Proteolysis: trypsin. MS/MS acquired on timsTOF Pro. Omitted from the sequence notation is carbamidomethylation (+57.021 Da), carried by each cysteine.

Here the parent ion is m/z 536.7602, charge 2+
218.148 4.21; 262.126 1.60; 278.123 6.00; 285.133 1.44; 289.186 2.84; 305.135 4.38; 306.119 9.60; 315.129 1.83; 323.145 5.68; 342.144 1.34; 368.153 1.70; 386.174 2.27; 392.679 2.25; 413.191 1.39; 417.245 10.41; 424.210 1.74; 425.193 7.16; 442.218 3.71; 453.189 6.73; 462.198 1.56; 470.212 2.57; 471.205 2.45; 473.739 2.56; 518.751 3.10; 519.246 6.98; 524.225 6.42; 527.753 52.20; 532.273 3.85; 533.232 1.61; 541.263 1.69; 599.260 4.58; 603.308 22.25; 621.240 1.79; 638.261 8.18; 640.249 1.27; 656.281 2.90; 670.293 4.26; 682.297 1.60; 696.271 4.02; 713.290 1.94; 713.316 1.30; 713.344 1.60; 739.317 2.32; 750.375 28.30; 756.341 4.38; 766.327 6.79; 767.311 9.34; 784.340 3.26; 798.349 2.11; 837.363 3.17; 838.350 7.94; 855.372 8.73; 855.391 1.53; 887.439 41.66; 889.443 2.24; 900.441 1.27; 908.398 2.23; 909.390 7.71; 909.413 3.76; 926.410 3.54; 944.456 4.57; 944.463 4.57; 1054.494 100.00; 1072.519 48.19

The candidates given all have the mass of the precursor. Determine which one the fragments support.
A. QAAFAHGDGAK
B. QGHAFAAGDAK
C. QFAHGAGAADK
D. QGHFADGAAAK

D

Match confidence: confident
Explained peaks: {"y2": 218.148, "b5-18^2": 262.126, "internal HF": 285.133, "y3": 289.186, "b3-18": 305.135, "b3-17": 306.119, "internal ADGA": 315.129, "b3": 323.145, "b8^2": 392.679, "internal GHFA": 413.191, "y5": 417.245, "a4": 442.218, "b4-17": 453.189, "b4": 470.212, "b5-17": 524.225, "precursor-18^2": 527.753, "y6": 532.273, "y7": 603.308, "b6-18": 638.261, "b6": 656.281, "b7-17": 696.271, "b7": 713.290, "y8": 750.375, "a8": 756.341, "b8-18": 766.327, "b8-17": 767.311, "b8": 784.340, "b9-18": 837.363, "b9-17": 838.350, "b9": 855.372, "y9": 887.439, "b10-18": 908.398, "b10-17": 909.390, "b10": 926.410, "y10": 944.456, "precursor": 1072.519}